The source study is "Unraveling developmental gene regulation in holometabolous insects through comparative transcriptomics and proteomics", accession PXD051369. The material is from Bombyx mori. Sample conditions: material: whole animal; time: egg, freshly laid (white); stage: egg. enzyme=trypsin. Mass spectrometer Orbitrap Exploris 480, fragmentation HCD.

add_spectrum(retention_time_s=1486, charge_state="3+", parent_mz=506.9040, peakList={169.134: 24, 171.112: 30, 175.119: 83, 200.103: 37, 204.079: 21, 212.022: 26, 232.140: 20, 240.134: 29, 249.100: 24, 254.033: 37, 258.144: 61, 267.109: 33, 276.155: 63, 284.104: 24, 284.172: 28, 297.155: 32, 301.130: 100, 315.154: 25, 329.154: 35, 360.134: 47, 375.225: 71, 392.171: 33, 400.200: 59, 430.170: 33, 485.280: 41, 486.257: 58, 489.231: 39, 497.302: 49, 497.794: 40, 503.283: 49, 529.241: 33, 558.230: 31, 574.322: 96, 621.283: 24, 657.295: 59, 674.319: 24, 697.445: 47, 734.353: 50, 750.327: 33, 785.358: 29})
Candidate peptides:
1. VYHEQQC[+57.0215]AQVEK (confident)
Mods: carbamidomethylation on C7; Mass error: -2.0 ppm; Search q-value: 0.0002; Protein's organism: Bombyx mori
Fragment annotation: y2 +EK = 276.16 | y3 +V = 375.23 | y4 +Q = 503.28 | y5 +A = 574.32 | y6 +C[+57.0215] = 734.35 | b3 +VYH = 400.20 | b4 +E = 529.24 | b5 +Q = 657.30 | b5++ = 329.15 | b6 +Q = 785.36 | y2-H2O = 258.14 | y4-H2O = 485.28 | y4-NH3 = 486.26 | internal AQ = 200.10 | internal HE-H2O = 249.10 | internal HE = 267.11 | internal YH = 301.13 | internal QC[+57.0215]A = 360.13 | internal YHE = 430.17 | internal YHEQ = 558.23